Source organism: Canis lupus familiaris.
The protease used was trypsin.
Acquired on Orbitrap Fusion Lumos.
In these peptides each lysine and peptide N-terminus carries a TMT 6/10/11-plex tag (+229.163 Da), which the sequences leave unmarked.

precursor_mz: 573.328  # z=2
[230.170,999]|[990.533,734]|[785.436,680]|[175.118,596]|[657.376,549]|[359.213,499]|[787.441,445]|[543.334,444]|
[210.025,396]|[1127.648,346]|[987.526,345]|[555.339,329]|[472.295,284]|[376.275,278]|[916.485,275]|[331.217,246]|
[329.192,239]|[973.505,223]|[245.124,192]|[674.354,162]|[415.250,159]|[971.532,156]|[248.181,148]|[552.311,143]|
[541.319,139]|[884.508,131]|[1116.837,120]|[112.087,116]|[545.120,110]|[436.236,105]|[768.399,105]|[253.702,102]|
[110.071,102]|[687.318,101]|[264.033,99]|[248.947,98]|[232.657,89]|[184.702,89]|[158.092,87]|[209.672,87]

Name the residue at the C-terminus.
Arginine, symbol R.

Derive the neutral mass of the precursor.
The value is 1144.641 Da, the product of (m/z − 1.00728) and 2.

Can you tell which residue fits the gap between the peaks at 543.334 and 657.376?
Spacing 114.042 -> asparagine (N), residue mass 114.043.

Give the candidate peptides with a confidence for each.
ELANQVSR (confidence 0.99)

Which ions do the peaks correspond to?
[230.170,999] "whole tag"|[990.533,734] "?"|[785.436,680] "b5"|[175.118,596] "y1"|[657.376,549] "b4"|[359.213,499] "b1"|[787.441,445] "y7"|[543.334,444] "b3"|
[210.025,396] "?"|[1127.648,346] "?"|[987.526,345] "?"|[555.339,329] "?"|[472.295,284] "b2"|[376.275,278] "?"|[916.485,275] "?"|[331.217,246] "a1"|
[329.192,239] "?"|[973.505,223] "?"|[245.124,192] "y2-NH3"|[674.354,162] "y6"|[415.250,159] "?"|[971.532,156] "b7"|[248.181,148] "?"|[552.311,143] "?"|
[541.319,139] "?"|[884.508,131] "b6"|[1116.837,120] "?"|[112.087,116] "imm R-NH3"|[545.120,110] "?"|[436.236,105] "?"|[768.399,105] "b5-NH3"|[253.702,102] "?"|
[110.071,102] "?"|[687.318,101] "?"|[264.033,99] "?"|[248.947,98] "?"|[232.657,89] "?"|[184.702,89] "?"|[158.092,87] "y1-NH3"|[209.672,87] "?"

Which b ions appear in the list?
b1, b2, b3, b4, b5, b6 and b7.

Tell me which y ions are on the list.
y1, y6 and y7.

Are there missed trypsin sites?
None were missed.

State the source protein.
Nucleolar RNA helicase 2 (DDX21, A0A8C0NMM2), residues 273 to 280; number of other genes with the same peptide: 1.